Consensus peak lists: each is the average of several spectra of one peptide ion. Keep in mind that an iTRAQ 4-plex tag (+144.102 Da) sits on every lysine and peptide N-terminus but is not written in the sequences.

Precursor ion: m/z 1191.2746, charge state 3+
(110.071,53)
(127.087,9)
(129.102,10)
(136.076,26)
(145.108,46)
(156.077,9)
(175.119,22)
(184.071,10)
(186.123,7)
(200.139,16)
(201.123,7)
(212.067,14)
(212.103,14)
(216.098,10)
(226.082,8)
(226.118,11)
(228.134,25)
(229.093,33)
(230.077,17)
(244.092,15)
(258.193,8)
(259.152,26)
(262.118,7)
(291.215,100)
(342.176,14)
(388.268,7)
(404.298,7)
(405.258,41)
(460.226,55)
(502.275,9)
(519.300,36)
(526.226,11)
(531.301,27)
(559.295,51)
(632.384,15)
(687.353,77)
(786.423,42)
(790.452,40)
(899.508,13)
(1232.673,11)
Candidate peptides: {"NSNVQVLNNIGQSSFNDQHVNSQIGTLNNK": "probable"}
Modified residues: only the fixed ones
Molecular formula: C144[13C]6H243N47[15N]2O52
Monoisotopic mass: 3570.8019 Da
Share of listed intensity explained: 81%
Ions assigned: [(110.071, "Imm-H"), (145.108, "whole tag"), (200.139, "internal VQ-CO"), (216.098, "internal QS"), (228.134, "internal VQ"), (229.093, "internal NN"), (230.077, "internal ND"), (244.092, "internal DQ"), (259.152, "b1"), (262.118, "internal FN"), (291.215, "y1"), (342.176, "internal NVQ"), (405.258, "y2"), (460.226, "b3"), (502.275, "y3-NH3"), (519.300, "y3"), (531.301, "a4"), (559.295, "b4"), (632.384, "y4"), (687.353, "b5"), (786.423, "b6"), (790.452, "y6"), (899.508, "b7"), (1232.673, "y10")]

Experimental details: Organism of origin: Plasmodium falciparum. Ions fragmented via HCD.